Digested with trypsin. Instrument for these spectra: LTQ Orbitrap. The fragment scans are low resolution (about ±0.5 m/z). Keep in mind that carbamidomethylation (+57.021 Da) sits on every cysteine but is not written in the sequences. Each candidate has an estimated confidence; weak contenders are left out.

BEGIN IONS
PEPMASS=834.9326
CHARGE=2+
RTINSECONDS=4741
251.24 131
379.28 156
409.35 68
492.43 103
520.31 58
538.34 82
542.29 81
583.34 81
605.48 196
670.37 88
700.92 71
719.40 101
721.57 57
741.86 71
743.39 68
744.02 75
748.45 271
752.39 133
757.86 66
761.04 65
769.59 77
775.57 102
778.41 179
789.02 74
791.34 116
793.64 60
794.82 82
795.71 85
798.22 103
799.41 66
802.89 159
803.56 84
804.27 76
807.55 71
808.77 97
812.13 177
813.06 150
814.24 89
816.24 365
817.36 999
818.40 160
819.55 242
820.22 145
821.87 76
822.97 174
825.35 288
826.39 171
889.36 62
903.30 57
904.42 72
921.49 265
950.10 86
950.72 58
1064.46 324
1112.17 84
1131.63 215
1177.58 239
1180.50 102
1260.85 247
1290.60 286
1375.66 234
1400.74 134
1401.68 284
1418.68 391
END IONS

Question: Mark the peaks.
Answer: y4 538.34; y6 +PL 748.45; y9 +NDS 1064.46; y10 +L 1177.58; y11 +L 1290.60; y12 +Q 1418.68; y13^2 +H 778.41; b2 +LH 251.24; b3 +Q 379.28; b4 +L 492.43; b5 +L 605.48; b6 +N 719.40; b8 +DS 921.49; b10 +PL 1131.63; b12 +ED 1375.66; b13^2 +K 752.39; y4-H2O 520.31; y12-H2O 1400.74; y12-NH3 1401.68; y12-H2O^2 700.92; y13-H2O^2 769.59; b8-NH3 904.42; b7-NH3 or y7-H2O 817.36

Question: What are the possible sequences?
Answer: LHQLLNDSPLEDKF
Est. probability: 0.99
Lower-ranked matches: nothing close

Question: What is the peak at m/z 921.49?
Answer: mz=921.49; ion=b8; description=the first 8 residues (LHQLLNDS), charge 1+

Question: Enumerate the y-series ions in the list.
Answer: y4, y6, y9, y10, y11, y12 and y13.

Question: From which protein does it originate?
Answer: Fructose-2,6-bisphosphatase (FBP26, P32604), residues 439 to 452.